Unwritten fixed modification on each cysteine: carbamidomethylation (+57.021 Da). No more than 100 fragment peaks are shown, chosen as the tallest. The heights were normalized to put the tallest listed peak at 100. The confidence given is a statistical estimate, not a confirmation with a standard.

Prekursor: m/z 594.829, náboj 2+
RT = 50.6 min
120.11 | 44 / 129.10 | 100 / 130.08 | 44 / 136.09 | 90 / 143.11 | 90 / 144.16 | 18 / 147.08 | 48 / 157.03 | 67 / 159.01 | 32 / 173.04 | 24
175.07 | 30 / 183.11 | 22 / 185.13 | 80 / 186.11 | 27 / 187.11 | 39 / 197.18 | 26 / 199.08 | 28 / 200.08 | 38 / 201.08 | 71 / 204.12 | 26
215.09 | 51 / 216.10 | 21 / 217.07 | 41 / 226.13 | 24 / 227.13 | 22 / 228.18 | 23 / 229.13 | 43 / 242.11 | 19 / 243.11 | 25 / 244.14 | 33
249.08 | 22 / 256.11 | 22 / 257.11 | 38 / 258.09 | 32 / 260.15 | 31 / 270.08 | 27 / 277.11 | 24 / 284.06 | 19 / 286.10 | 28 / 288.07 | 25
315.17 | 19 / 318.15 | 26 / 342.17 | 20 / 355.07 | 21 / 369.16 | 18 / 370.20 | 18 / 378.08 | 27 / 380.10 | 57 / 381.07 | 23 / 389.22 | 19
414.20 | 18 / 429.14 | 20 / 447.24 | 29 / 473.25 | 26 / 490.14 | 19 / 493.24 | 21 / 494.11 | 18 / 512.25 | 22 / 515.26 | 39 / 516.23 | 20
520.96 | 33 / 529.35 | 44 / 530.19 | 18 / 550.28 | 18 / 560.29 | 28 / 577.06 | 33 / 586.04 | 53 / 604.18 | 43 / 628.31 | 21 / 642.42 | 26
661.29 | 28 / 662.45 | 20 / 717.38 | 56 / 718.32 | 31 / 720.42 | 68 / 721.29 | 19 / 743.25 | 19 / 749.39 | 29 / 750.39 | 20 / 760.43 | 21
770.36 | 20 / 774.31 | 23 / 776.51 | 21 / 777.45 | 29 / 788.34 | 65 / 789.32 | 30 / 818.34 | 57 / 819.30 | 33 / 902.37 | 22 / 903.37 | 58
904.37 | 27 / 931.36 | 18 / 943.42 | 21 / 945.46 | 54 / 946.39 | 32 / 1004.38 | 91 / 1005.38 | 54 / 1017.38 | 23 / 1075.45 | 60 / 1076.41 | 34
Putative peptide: IATDALNTLEK (confidence 0.98)
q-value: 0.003
Protein: Uncharacterized protein (A0A913XH38)
Location: 39-49
Taxon: Exaiptasia diaphana
Neutral mass: 1187.643 Da
Order not shown by the fragments: L9-E10
Matched peaks: y1 (147.08) | a2 (157.03) | b2 (185.13) | b3 (286.10) | y3 (389.22) | y4 (490.14) | precursor-H2O++ (586.04) | y5 (604.18) | y6 (717.38) | y6 13C (718.32) | y7-H2O (770.36) | y7 (788.34) | y7 13C (789.32) | y8 (903.37) | y8 13C (904.37) | y9 (1004.38) | y9 13C (1005.38) | y10 (1075.45) | y10 13C (1076.41)

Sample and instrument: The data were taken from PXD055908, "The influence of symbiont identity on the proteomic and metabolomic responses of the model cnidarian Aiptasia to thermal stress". The sample was sourced from Exaiptasia diaphana. The sample: material: host tissue fraction (symbionts removed). The proteins were cleaved with trypsin. The measurements used Orbitrap Fusion Lumos as the mass spectrometer and HCD for fragmentation. The fragment scans are low resolution (about ±0.5 m/z).